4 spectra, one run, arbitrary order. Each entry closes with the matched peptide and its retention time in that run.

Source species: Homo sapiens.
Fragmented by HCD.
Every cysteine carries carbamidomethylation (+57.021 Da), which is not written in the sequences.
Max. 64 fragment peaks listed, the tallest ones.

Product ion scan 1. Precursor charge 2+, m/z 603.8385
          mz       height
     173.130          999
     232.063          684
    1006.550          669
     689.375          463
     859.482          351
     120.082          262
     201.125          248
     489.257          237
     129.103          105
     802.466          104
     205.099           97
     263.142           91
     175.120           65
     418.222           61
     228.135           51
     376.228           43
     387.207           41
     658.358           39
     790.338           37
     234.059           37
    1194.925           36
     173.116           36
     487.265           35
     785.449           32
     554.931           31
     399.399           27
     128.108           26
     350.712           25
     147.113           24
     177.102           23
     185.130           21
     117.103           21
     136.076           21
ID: TVFGLSLAGWR
Probability correct: 0.99
Identified fragments:
mz,ion
175.120,y1 +R
418.222,y3 +GW
489.257,y4 +A
689.375,y6 +SL
802.466,y7 +L
859.482,y8 +G
1006.550,y9 +F
201.125,b2 +TV
387.207,b4-18
173.130,a2
177.102,int(FG-28)
185.130,int(LA)
205.099,int(FG)
120.082,imm. F
Retention time: 57.0 min

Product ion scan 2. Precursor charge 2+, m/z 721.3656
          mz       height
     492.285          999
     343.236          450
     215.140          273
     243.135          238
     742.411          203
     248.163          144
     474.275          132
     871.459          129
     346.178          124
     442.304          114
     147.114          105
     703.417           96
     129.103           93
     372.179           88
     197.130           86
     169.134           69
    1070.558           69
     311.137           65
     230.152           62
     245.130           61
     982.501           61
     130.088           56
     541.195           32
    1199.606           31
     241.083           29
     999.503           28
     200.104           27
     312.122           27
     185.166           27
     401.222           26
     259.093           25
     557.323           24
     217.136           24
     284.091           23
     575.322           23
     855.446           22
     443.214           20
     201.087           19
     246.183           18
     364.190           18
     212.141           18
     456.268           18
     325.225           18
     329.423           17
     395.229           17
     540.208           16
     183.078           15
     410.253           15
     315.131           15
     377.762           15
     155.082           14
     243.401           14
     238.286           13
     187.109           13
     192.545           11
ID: LEEAQEGQDVPVK
Probability correct: 0.99
Identified fragments:
mz,ion
147.114,y1 +K
246.183,y2 +V
343.236,y3 +P
442.304,y4 +V
557.323,y5 +D
742.411,y7 +GQ
871.459,y8 +E
999.503,y9 +Q
1070.558,y10 +A
1199.606,y11 +E
243.135,b2 +LE
372.179,b3 +E
443.214,b4 +A
129.103,y1-18
130.088,y1-17
325.225,y3-18
982.501,y9-17
215.140,a2
169.134,int(VP-28)
183.078,int(EA-18)
197.130,int(VP)
200.104,int(AQ)
201.087,int(EA)
241.083,int(EE-18)
259.093,int(EE)
315.131,int(QEG)
Retention time: 28.0 min

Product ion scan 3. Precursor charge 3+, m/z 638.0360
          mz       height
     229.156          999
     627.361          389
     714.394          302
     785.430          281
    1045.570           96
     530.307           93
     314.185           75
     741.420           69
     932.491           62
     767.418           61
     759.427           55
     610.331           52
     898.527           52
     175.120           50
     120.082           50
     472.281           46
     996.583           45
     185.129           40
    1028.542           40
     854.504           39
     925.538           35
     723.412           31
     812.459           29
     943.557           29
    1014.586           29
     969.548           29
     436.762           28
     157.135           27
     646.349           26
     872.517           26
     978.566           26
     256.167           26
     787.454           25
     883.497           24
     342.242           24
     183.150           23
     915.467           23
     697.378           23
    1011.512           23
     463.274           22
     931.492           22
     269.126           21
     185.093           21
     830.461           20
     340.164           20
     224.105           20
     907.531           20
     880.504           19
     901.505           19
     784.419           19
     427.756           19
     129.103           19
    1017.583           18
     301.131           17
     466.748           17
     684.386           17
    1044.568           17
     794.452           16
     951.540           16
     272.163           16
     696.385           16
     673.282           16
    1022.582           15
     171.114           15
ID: IGTTTTAILAALASPGNALR
Probability correct: 0.99
Identified fragments:
mz,ion
175.120,y1 +R
530.307,y5
627.361,y6 +P
314.185,y6^2
714.394,y7 +S
785.430,y8 +A
898.527,y9 +L
969.548,y10 +A
171.114,b2 +IG
272.163,b3 +T
646.349,b7
759.427,b8 +I
872.517,b9 +L
943.557,b10 +A
1014.586,b11 +A
610.331,y6-17
696.385,y7-18
767.418,y8-18
880.504,y9-18
951.540,y10-18
1022.582,y11-18
812.459,y17-17^2
741.420,b8-18
854.504,b9-18
925.538,b10-18
996.583,b11-18
157.135,int(AI-28)
185.093,int(SP)
185.129,int(AI)
256.167,int(LAA)
269.126,int(PGN)
340.164,int(PGNA)
Retention time: 59.9 min

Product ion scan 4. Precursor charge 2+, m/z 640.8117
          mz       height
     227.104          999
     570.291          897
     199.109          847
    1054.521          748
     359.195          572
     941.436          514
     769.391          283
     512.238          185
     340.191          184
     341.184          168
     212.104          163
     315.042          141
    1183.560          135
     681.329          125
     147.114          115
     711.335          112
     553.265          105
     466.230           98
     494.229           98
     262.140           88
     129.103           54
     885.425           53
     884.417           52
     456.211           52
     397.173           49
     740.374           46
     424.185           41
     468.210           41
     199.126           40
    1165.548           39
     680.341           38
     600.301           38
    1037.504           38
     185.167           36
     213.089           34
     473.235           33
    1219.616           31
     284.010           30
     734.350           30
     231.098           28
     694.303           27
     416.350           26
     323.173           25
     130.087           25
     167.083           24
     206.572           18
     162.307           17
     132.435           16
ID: PELGDAQPNPDK
Probability correct: 0.99
Identified fragments:
mz,ion
147.114,y1 +K
262.140,y2 +D
359.195,y3 +P
473.235,y4 +N
570.291,y5 +P
769.391,y7 +AQ
884.417,y8 +D
941.436,y9 +G
1054.521,y10 +L
1183.560,y11 +E
227.104,b2 +PE
340.191,b3 +L
512.238,b5 +GD
711.335,b7 +AQ
129.103,y1-18
130.087,y1-17
341.184,y3-18
456.211,y4-17
553.265,y5-17
680.341,y6-18
681.329,y6-17
1037.504,y10-17
1165.548,y11-18
494.229,b5-18
694.303,b7-17
199.109,a2
212.104,int(PN)
213.089,int(PD)
424.185,int(PNPD)
885.425,y8 iso1
Retention time: 25.0 min